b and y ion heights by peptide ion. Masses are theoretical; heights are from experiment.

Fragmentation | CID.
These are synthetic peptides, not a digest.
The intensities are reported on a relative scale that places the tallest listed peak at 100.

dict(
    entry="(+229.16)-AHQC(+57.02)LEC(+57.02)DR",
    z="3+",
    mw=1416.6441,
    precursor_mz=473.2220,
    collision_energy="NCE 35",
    data=[(175.119,13,"y1"),(219.637,7,"b2^2"),(283.666,27,"b3^2"),(290.146,6,"y2"),(301.207,10,"b1"),(346.655,2,"y5^2"),(363.681,54,"b4^2"),(420.223,13,"b5^2"),(426.671,4,"y6^2"),(438.266,100,"b2"),(450.177,33,"y3"),(484.745,9,"b6^2"),(490.700,14,"y7^2"),(559.229,2,"y8^2"),(564.760,3,"b7^2"),(566.325,13,"b3"),(579.219,52,"y4"),(622.273,31,"b8^2"),(692.303,40,"y5"),(726.355,2,"b4"),(839.440,1,"b5"),(852.334,20,"y6"),(980.392,1,"y7")]
)

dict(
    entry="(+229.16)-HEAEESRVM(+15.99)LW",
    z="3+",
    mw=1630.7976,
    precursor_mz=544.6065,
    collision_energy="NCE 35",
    data=[(205.097,8,"y1"),(248.639,2,"b2^2"),(284.158,5,"b3^2"),(318.181,7,"y2"),(348.679,5,"b4^2"),(367.229,2,"b1"),(413.201,6,"b5^2"),(456.717,2,"b6^2"),(465.217,4,"y3"),(468.734,1,"y7^2"),(496.272,2,"b2"),(533.255,3,"y8^2"),(534.767,6,"b7^2"),(564.285,1,"y4"),(567.309,2,"b3"),(584.301,9,"b8^2"),(657.819,45,"b9^2"),(714.361,100,"b10^2"),(720.386,1,"y5"),(807.418,3,"y6"),(936.461,2,"y7"),(1065.503,1,"y8")]
)

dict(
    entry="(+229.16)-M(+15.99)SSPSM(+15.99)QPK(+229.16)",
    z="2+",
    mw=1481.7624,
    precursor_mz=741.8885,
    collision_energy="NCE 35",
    data=[(376.276,15,"y1"),(377.206,16,"b1"),(464.238,9,"b2"),(466.757,5,"y6^2"),(473.328,100,"y2"),(551.270,18,"b3"),(601.387,17,"y3"),(648.322,2,"b4"),(735.354,3,"b5"),(748.422,1,"y4"),(882.390,6,"b6"),(932.507,24,"y6"),(1010.448,26,"b7"),(1019.539,13,"y7"),(1106.571,9,"y8"),(1107.501,8,"b8")]
)

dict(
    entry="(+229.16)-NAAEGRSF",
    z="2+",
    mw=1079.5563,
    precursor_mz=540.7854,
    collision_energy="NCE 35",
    data=[(166.086,4,"y1"),(253.118,11,"y2"),(344.213,16,"b1"),(415.250,85,"b2"),(458.246,26,"b7^2"),(466.241,92,"y4"),(486.287,24,"b3"),(595.283,5,"y5"),(615.330,100,"b4"),(666.321,13,"y6"),(672.351,12,"b5"),(737.358,19,"y7")]
)

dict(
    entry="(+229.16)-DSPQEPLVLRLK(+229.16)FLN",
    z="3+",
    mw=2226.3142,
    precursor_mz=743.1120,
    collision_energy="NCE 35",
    data=[(345.197,32,"b1"),(375.739,2,"y4^2"),(393.213,3,"y3"),(432.229,20,"b2"),(529.282,2,"b3"),(566.874,2,"y7^2"),(616.408,2,"y8^2"),(657.341,20,"b4"),(672.950,2,"y9^2"),(682.890,16,"b10^2"),(721.476,68,"y10^2"),(750.471,4,"y4"),(786.383,100,"b5"),(850.027,3,"y12^2"),(863.555,10,"y5"),(883.436,2,"b6"),(898.553,37,"y13^2"),(918.061,4,"b12^2"),(942.069,65,"y14^2"),(991.596,21,"b13^2"),(996.520,12,"b7"),(1019.656,8,"y6"),(1048.138,1,"b14^2"),(1095.588,7,"b8"),(1132.740,2,"y7"),(1208.672,2,"b9"),(1441.946,3,"y10")]
)